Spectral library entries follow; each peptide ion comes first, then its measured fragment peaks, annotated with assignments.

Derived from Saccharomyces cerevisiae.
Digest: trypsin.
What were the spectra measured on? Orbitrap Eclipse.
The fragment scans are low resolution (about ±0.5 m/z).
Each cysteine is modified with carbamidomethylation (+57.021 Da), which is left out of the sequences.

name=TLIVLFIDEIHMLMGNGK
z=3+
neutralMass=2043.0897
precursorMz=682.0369
213.01=0.02
215.09=0.08 (b2)
228.84=0.02
274.86=0.01
314.34=0.01
328.12=0.11 (b3)
375.05=0.03 (y4)
425.21=0.02
427.24=0.14 (b4)
428.21=0.05 (b4 13C)
429.11=0.03
441.17=0.03
444.08=0.02 (y8^2+)
500.82=0.03 (y9^2+)
506.07=0.03 (y5)
512.26=0.03 (a5)
522.32=0.03 (b5-H2O)
540.34=0.09 (b5)
541.27=0.04 (b5 13C)
556.05=0.04
565.69=0.07 (y10^2+)
569.22=0.08
583.29=0.08
610.82=0.13 (y16^3+)
619.11=0.13 (y6)
646.67=0.15
647.08=0.12
663.65=0.60
664.11=0.29
664.56=0.55
665.00=0.51
700.61=0.12
735.16=0.05
744.76=0.03
752.81=0.44 (y13^2+)
753.28=0.39
753.85=0.23
754.42=0.04
809.30=0.40
809.82=0.41 (y14^2+)
810.28=0.17
810.85=0.07
858.83=0.48 (y15^2+)
859.34=0.38
859.85=0.38
860.31=0.19
915.40=1.00
915.91=0.60 (y16^2+)
916.45=0.61
916.96=0.20
917.51=0.02
936.44=0.02
946.58=0.02
971.85=0.02
1000.87=0.02
1004.03=0.01
1068.31=0.02
1110.44=0.01
1120.51=0.02
1137.46=0.02
1181.57=0.01
1216.41=0.02
1232.06=0.01
1294.47=0.02
Probability correct: 0.99